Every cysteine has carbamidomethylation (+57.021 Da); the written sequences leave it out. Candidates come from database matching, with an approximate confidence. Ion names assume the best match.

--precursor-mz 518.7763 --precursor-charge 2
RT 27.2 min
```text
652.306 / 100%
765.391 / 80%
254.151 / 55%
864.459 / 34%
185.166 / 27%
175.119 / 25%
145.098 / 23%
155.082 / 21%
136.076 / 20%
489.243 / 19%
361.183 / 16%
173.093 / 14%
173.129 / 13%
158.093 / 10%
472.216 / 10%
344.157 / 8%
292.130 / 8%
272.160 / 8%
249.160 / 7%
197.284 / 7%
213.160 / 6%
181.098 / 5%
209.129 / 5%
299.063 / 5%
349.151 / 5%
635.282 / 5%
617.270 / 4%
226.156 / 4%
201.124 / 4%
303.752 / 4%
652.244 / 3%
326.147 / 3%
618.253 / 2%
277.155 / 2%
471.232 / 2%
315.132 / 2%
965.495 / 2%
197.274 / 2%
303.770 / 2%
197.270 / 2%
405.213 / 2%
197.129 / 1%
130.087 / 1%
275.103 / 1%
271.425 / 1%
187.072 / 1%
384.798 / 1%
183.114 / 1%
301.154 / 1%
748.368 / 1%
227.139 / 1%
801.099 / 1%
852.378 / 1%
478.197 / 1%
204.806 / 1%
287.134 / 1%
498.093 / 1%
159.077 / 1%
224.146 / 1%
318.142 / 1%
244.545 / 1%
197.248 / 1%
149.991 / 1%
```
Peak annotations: 175.12 is y1, 361.18 is y3, 489.24 is y4, 652.31 is y5, 765.39 is y6, 864.46 is y7, 173.09 is b2, 272.16 is b3, 158.09 is y1-NH3, 287.13 is y2-NH3, 344.16 is y3-NH3, 471.23 is y4-H2O, 472.22 is y4-NH3, 635.28 is y5-NH3, 318.14 is y5-NH3 2+, 748.37 is y6-NH3, 155.08 is b2-H2O, 254.15 is b3-H2O, 145.10 is a2, 159.08 is int GE-CO, 173.13 is int TV-CO, 183.11 is int TV-H2O, 185.17 is int VI-CO, 187.07 is int GE, 201.12 is int TV, 213.16 is int VI, 249.16 is int IY-CO, 277.16 is int IY, 292.13 is int YQ, 315.13 is int QGE, 349.15 is int YQG, 405.21 is int IYQ, 478.20 is int YQGE, 136.08 is imm. Y
Likeliest peptide: ATVIYQGER 0.99
PTMs: none | Formula: C45H73N13O15 | Theoretical neutral mass: 1035.5349 Da | Matched intensity: 89% | Backbone bonds with an ion: 6 of 8 | From protein: Beta-2-glycoprotein 1 (APOH, F6Z041) | Protein's organism: Equus caballus

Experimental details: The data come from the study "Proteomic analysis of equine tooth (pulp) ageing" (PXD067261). The sample was obtained from Equus caballus. Sample details: material: dental pulp of cheek tooth; extract: guanidine hydrochloride extract. enzyme=trypsin. Measured on Q Exactive HF.